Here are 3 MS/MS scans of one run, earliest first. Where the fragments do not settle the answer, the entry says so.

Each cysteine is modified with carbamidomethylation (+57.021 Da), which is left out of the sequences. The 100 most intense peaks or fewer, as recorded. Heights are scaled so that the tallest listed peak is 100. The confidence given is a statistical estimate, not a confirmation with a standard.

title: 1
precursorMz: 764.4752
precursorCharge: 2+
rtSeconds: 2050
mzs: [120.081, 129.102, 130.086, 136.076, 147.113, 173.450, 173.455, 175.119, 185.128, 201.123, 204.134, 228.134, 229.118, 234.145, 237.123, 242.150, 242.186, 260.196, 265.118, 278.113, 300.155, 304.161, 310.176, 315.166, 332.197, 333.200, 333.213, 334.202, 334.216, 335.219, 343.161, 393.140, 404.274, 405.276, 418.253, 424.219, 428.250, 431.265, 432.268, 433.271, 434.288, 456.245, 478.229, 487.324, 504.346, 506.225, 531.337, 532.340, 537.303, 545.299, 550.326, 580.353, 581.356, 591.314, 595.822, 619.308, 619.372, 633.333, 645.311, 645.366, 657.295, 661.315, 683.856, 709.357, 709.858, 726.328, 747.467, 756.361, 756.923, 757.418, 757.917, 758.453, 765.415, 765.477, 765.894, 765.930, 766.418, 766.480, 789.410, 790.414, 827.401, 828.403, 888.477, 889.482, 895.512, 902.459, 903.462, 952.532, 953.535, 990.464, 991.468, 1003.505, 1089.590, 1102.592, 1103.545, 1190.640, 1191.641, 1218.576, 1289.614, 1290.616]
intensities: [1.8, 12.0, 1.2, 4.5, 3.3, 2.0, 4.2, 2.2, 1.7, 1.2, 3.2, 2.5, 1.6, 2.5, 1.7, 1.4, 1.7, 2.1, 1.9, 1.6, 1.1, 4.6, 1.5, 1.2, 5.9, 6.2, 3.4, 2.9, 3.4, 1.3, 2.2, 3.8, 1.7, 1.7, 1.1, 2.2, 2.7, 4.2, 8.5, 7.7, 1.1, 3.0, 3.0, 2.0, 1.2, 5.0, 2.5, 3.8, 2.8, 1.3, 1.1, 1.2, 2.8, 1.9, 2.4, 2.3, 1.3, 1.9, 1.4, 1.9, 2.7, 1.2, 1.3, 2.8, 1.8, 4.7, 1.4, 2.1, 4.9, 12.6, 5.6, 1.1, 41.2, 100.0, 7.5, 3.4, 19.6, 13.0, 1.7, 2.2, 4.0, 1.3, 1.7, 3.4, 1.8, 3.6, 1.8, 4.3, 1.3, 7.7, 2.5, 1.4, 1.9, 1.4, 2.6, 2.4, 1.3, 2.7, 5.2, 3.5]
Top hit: not identified

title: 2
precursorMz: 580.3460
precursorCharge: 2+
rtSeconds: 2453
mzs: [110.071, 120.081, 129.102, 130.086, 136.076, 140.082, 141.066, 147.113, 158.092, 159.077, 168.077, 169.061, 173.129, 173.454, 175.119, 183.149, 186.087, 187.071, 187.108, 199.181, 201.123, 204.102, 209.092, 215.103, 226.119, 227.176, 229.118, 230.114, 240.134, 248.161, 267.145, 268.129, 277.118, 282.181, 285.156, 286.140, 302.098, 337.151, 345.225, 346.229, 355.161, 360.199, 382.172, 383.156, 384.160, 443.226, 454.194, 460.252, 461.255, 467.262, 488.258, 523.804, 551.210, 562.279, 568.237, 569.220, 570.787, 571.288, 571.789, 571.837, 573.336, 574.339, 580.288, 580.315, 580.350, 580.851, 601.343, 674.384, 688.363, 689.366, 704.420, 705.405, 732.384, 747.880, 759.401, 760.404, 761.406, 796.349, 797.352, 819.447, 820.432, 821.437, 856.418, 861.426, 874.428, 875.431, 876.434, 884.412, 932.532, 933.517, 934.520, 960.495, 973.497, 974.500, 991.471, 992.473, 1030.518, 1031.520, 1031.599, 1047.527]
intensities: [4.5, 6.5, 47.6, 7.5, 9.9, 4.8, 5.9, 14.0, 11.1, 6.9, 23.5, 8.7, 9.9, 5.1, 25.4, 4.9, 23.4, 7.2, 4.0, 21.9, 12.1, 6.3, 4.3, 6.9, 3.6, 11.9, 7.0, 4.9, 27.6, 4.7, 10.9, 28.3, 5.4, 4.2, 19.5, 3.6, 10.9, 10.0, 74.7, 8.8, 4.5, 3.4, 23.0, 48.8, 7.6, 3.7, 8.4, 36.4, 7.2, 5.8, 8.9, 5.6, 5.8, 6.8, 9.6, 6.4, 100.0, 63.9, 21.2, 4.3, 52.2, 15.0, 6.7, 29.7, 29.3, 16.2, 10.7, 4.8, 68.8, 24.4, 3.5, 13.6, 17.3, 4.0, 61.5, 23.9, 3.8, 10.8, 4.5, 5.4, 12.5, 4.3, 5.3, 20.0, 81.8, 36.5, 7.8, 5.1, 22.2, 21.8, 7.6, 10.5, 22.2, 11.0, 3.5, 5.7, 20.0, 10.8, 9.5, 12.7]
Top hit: LTNPVYALIR
Assignment confidence: 25%
Other candidates: something unlisted [75%]
Identified fragments: 136.076 -> immonium Y; 158.092 -> y1-NH3; 175.119 -> y1; 523.804 -> y9++; 571.837 -> prec-NH3++; 580.350 -> prec++; 580.851 -> prec++ 13C; 688.363 -> b6; 689.366 -> b6 13C; 759.401 -> b7; 760.404 -> b7 13C; 761.406 -> b7 13C2

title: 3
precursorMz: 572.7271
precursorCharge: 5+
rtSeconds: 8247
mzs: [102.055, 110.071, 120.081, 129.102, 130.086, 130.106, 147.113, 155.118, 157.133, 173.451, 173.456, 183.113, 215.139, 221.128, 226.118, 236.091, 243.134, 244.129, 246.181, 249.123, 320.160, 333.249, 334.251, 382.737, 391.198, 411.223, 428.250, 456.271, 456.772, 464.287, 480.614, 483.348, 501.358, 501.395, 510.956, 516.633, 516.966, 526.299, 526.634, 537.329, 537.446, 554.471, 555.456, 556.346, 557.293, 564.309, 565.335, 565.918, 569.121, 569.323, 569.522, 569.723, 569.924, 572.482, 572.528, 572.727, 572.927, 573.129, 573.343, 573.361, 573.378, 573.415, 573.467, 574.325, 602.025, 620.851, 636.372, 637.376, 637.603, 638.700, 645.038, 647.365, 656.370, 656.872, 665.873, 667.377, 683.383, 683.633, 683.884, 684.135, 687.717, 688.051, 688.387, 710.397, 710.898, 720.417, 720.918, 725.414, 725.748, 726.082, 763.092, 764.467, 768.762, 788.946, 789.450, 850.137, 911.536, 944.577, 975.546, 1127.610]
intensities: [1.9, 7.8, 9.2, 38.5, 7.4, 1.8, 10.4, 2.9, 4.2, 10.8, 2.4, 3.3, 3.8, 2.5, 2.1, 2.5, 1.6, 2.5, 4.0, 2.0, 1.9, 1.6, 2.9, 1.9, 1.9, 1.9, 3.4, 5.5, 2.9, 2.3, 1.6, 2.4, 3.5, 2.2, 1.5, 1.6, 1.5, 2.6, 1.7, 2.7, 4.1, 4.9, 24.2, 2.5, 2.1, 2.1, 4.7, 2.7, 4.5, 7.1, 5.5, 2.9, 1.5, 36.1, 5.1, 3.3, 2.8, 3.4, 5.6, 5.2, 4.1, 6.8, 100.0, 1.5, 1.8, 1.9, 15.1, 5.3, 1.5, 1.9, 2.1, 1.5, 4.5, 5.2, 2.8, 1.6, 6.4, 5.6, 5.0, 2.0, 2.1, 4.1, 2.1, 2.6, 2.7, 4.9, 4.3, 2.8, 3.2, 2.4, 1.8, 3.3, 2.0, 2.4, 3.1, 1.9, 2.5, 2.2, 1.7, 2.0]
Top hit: no peptide assigned

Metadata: Species in the dataset: Sulfurospirillum multivorans and Sulfurospirillum cavolei NBRC 109482. Sample details: material: cells; extract: crude extract, short SDS gel cleanup. The enzyme used for digestion was trypsin. Note that the data were acquired on Orbitrap Fusion with HCD fragmentation.